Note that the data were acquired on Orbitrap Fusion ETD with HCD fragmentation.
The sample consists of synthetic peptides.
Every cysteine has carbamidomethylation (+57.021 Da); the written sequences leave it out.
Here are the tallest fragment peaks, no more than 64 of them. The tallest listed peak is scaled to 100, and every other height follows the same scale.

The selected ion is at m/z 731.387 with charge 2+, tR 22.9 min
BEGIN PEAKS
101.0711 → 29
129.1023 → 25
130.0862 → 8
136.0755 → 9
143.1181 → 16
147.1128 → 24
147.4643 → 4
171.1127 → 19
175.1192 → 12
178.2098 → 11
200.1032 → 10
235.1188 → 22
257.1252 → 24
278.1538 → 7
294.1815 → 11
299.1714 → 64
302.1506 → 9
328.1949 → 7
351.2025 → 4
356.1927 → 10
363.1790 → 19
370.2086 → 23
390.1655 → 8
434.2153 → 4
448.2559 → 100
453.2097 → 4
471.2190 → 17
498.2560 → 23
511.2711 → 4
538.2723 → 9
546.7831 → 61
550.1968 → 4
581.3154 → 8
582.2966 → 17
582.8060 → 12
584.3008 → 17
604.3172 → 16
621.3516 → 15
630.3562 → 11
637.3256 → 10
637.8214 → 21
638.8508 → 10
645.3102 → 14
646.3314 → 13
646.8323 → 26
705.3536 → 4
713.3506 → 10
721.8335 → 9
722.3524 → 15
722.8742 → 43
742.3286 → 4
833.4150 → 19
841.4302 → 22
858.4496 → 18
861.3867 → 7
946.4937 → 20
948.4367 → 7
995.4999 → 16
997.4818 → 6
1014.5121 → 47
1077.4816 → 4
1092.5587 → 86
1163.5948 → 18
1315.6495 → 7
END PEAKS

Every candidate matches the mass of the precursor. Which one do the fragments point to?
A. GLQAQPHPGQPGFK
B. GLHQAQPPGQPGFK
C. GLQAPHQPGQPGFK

C fits best.

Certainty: 99%
Fragment matches:
147.1128: y1 +K
294.1815: y2 +F
351.2025: y3 +G
448.2559: y4 +P
858.4496: y8
995.4999: y9 +H
498.2560: y9(2+)
1092.5587: y10 +P
546.7831: y10(2+)
1163.5948: y11 +A
582.2966: y11(2+)
646.3314: y12(2+) +Q
171.1127: b2 +GL
299.1714: b3 +Q
370.2086: b4 +A
604.3172: b6 +PH
1014.5121: b10
1315.6495: b13 +PGF
129.1023: y1-18
130.0862: y1-17
538.2723: y10-17(2+)
637.8214: y12-17(2+)
997.4818: b10-17
143.1181: a2
722.8742: prec-17(2+)
200.1032: int(QA)
235.1188: int(PH)
302.1506: int(PGF)
363.1790: int(PHQ)
434.2153: int(QAPH)
645.3102: int(PHQPGQ)
101.0711: imm. Q
582.8060: y11(2+) M+1